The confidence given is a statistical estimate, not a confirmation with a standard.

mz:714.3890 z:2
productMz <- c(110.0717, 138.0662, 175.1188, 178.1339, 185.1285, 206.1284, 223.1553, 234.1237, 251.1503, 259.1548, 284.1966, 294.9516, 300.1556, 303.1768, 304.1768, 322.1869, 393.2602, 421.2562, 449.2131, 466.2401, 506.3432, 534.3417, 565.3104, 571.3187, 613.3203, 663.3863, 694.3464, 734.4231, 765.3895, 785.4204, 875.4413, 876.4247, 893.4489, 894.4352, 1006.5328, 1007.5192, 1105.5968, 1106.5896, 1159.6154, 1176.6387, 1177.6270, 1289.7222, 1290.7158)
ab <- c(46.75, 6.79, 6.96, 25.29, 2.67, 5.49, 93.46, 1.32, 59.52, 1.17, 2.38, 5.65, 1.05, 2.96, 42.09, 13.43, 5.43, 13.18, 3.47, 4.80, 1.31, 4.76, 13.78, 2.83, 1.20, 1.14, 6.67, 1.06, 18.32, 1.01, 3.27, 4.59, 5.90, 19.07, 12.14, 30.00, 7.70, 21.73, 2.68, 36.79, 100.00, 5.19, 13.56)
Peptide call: HIAVLQ[+0.9840]AEVYGAR
Estimated probability: 80%
Could also be: HIAVLQAEVYGAR picked at isotope +1 (confidence 10%)
The 1 Da shift has two readings: isotope or deamidation.
From protein: Golgi-associated PDZ and coiled-coil motif-containing protein (GOPC, Q9HD26); Position in protein: 192-204
Matched peaks (best match): 1177.6270 is y11, 223.1553 is a2, 251.1503 is b2, 110.0717 is immonium H, 304.1768 is b3-H2O, 1007.5192 is y9, 1106.5896 is y10, 894.4352 is y8, 765.3895 is y7, 565.3104 is y5, 1290.7158 is y12, 322.1869 is b3, 421.2562 is b4, 175.1188 is y1, 694.3464 is y6, 393.2602 is a4, 466.2401 is y4, 534.3417 is b5, 876.4247 is y8-H2O, 449.2131 is y4-NH3, 303.1768 is y3, 1159.6154 is y11-H2O, 185.1285 is internal IA, 284.1966 is internal IAV, 506.3432 is a5, 663.3863 is b6, 734.4231 is b7, 300.1556 is internal AEV

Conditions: Source organism: Homo sapiens. Digestion enzyme: trypsin. Fragmentation by HCD.